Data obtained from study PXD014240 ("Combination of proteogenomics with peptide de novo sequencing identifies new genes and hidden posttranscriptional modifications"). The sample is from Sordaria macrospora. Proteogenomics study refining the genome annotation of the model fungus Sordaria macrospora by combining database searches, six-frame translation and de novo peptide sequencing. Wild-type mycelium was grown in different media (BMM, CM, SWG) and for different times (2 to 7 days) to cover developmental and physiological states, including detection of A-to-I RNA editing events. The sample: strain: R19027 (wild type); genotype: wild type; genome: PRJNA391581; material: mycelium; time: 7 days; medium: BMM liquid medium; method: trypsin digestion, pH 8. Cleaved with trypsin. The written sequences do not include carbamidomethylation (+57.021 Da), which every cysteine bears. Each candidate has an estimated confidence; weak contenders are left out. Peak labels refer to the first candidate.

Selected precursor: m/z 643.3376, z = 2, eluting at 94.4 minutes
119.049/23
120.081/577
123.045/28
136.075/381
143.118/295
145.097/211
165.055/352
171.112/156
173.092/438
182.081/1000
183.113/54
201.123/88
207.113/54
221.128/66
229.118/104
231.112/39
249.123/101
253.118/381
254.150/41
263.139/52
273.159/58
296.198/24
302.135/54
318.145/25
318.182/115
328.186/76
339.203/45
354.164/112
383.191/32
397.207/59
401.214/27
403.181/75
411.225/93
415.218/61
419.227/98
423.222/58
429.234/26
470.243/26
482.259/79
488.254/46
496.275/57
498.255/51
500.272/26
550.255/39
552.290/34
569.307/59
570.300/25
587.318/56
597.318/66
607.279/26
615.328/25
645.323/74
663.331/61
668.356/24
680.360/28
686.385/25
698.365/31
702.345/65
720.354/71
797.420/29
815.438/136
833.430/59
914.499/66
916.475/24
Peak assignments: y1 (182.08); y2 (253.12); y3 (354.16); b2 (171.11); b3 (318.18); b4 (419.23); b7 (720.35); b8 (833.43); y6-H2O (663.33); b4-H2O (401.21); b5-H2O (488.25); b6-H2O (587.32); b7-H2O (702.35); b8-H2O (815.44); b9-H2O (914.50); a2 (143.12); TA-CO internal (145.10); TA internal (173.09); VT-H2O internal (183.11); VT internal (201.12); FT-CO internal (221.13); DL internal (229.12); FT-H2O internal (231.11); FT internal (249.12); SVD internal (302.14); VDL internal (328.19); TSVD internal (403.18); SVDL internal (415.22); DLVT internal (429.23); F immonium (120.08); Y immonium (136.08)
Likeliest peptide: GLFTSVDLVTAY (prob. 0.99)
Modifications: none; Chemical formula: C60H92N12O19; Calculated mass: 1284.6602 Da; Share of listed intensity explained: 75%; From protein: Amidase domain-containing protein (SMACR_00502, A0A8S9A442); Location: 59-70; Residues whose order the peaks leave open: G1-L2, S5-D7